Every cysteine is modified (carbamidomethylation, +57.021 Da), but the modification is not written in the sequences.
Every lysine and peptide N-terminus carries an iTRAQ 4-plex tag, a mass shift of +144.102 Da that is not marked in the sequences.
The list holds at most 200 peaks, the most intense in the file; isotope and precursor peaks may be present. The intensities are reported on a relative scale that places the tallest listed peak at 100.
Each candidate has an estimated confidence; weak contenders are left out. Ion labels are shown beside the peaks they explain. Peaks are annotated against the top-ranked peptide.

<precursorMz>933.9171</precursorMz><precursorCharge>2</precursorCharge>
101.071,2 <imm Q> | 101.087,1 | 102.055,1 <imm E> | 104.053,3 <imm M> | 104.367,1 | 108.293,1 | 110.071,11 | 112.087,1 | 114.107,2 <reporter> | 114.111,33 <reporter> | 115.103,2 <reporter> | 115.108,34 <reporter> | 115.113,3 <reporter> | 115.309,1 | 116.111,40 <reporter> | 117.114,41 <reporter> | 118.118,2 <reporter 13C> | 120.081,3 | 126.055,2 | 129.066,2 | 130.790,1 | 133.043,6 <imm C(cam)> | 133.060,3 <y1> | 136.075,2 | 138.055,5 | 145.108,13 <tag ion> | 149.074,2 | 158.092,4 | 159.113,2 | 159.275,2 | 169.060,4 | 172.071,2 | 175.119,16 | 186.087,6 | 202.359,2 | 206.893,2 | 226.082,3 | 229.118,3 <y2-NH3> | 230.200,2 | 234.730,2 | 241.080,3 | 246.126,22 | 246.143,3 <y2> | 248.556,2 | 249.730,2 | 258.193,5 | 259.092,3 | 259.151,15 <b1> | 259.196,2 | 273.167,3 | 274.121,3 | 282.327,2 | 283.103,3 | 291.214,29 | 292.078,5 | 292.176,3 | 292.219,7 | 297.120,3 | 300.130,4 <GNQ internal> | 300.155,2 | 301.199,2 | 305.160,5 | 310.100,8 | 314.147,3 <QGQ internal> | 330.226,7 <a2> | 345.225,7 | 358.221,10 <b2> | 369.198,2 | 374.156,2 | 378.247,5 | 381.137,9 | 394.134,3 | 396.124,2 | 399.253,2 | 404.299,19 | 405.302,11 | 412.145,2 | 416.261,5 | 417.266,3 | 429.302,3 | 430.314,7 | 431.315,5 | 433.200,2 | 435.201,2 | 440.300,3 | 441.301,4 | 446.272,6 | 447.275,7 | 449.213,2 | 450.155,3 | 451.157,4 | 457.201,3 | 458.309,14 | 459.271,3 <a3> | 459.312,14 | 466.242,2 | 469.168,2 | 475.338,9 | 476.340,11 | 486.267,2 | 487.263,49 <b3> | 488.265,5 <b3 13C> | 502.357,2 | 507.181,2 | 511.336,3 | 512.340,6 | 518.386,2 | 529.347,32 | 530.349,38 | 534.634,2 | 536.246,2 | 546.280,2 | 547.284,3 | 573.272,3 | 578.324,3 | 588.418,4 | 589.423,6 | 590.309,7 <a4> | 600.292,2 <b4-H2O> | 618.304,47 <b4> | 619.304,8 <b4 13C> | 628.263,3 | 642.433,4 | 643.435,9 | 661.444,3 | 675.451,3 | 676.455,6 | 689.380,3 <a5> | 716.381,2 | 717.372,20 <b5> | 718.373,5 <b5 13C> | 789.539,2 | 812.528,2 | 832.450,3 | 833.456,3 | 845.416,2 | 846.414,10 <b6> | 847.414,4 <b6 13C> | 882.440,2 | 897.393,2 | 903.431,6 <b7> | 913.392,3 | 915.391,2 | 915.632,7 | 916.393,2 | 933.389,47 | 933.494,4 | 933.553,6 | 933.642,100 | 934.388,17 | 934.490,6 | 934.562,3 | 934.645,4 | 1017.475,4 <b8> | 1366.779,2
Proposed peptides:
  NVEMVEGNQGQMCIN, 0.99
Elemental formula: C71[13C]3H123N22[15N]O27S3 | Calculated monoisotopic mass: 1865.8192 Da | Share of listed intensity explained: 36% | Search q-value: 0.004 | Protein: Hexokinase-1 (Hk1, P17710) | Location: 748-762 | Species: Mus musculus | Precursor neutral mass: 1865.820 Da | Termini: one end was not made by the enzyme | Residues the ladder does not order: Q9-C13

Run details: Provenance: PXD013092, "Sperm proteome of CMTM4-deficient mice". Sample species: Mus musculus. Conditions of this sample: material: sperm; itraq mix: Cmtm4 knockout and wild type. The proteins were cleaved with trypsin. The measurements were made on Q Exactive.